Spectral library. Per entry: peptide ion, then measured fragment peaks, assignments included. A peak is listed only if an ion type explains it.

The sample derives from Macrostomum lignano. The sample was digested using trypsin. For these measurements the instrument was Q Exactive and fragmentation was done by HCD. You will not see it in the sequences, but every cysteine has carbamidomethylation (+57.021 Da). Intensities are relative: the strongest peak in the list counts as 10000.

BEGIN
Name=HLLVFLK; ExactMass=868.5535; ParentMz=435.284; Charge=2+
|| peak || m/z || Height || annotation ||
|| 1 || 110.072 || 10000 || Imm-H ||
|| 2 || 120.081 || 7656 || Imm-F ||
|| 3 || 129.103 || 4077 || y1-H2O ||
|| 4 || 130.087 || 4224 || y1-NH3 ||
|| 5 || 147.113 || 5288 || y1 ||
|| 6 || 185.165 || 2003 || LV-CO internal ||
|| 7 || 199.180 || 385 || LL-CO internal ||
|| 8 || 213.160 || 1449 || LV internal ||
|| 9 || 223.156 || 4453 || a2 ||
|| 10 || 227.176 || 1096 || LL internal ||
|| 11 || 233.165 || 749 || FL-CO internal ||
|| 12 || 242.186 || 418 || y2-H2O ||
|| 13 || 247.144 || 449 || VF internal ||
|| 14 || 251.151 || 5049 || b2 ||
|| 15 || 260.197 || 1812 || y2 ||
|| 16 || 261.160 || 430 || FL internal ||
|| 17 || 326.245 || 905 || LLV internal ||
|| 18 || 346.224 || 1536 || b3-H2O ||
|| 19 || 360.228 || 1158 || LVF internal ||
|| 20 || 364.235 || 2094 || b3 ||
|| 21 || 407.266 || 1418 || y3 ||
|| 22 || 463.303 || 3474 || b4 ||
|| 23 || 506.334 || 607 || y4 ||
|| 24 || 582.378 || 1049 || a5 ||
|| 25 || 610.372 || 2502 || b5 ||
|| 26 || 619.419 || 1359 || y5 ||
|| 27 || 732.501 || 1105 || y6 ||
END
ID confidence: 99%

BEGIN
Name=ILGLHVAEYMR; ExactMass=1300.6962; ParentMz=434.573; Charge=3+
|| peak || m/z || Height || annotation ||
|| 1 || 110.072 || 9854 || Imm-H ||
|| 2 || 136.076 || 1882 || Imm-Y ||
|| 3 || 143.118 || 1003 || LG-CO internal ||
|| 4 || 171.113 || 813 || LG internal ||
|| 5 || 175.119 || 3108 || y1 ||
|| 6 || 199.181 || 4368 || a2 ||
|| 7 || 209.140 || 2751 || HV-CO internal ||
|| 8 || 227.176 || 647 || b2 ||
|| 9 || 237.135 || 2546 || HV internal ||
|| 10 || 251.150 || 920 || LH internal ||
|| 11 || 289.133 || 651 || y2-NH3 ||
|| 12 || 308.172 || 4302 || GLH internal ||
|| 13 || 407.240 || 683 || GLHV internal ||
|| 14 || 421.256 || 1216 || LGLH internal ||
|| 15 || 453.219 || 5273 || y7++ ||
|| 16 || 469.223 || 1694 || y3 ||
|| 17 || 538.272 || 1157 || y9++ ||
|| 18 || 594.814 || 1643 || y10++ ||
|| 19 || 598.267 || 1298 || y4 ||
|| 20 || 669.303 || 10000 || y5 ||
|| 21 || 768.372 || 6899 || y6 ||
|| 22 || 905.431 || 1770 || y7 ||
END
ID confidence: 99%

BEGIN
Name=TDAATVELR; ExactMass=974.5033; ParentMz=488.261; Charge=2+
|| peak || m/z || Height || annotation ||
|| 1 || 102.055 || 1558 || Imm-E ||
|| 2 || 115.087 || 1539 || AA-CO internal ||
|| 3 || 143.082 || 676 || AA internal ||
|| 4 || 158.093 || 1744 || y1-NH3 ||
|| 5 || 173.128 || 1279 || TV-CO internal ||
|| 6 || 175.119 || 9347 || y1 ||
|| 7 || 189.087 || 3632 || a2 ||
|| 8 || 201.124 || 3609 || TV internal ||
|| 9 || 217.082 || 10000 || b2 ||
|| 10 || 229.118 || 815 || VE internal ||
|| 11 || 270.109 || 687 || b3-H2O ||
|| 12 || 271.176 || 1462 || y2-NH3 ||
|| 13 || 288.119 || 4384 || b3 ||
|| 14 || 288.203 || 4641 || y2 ||
|| 15 || 417.247 || 2116 || y3 ||
|| 16 || 516.315 || 2525 || y4 ||
|| 17 || 617.363 || 6473 || y5 ||
|| 18 || 688.400 || 4637 || y6 ||
|| 19 || 759.438 || 7245 || y7 ||
|| 20 || 874.464 || 914 || y8 ||
END
ID confidence: 99%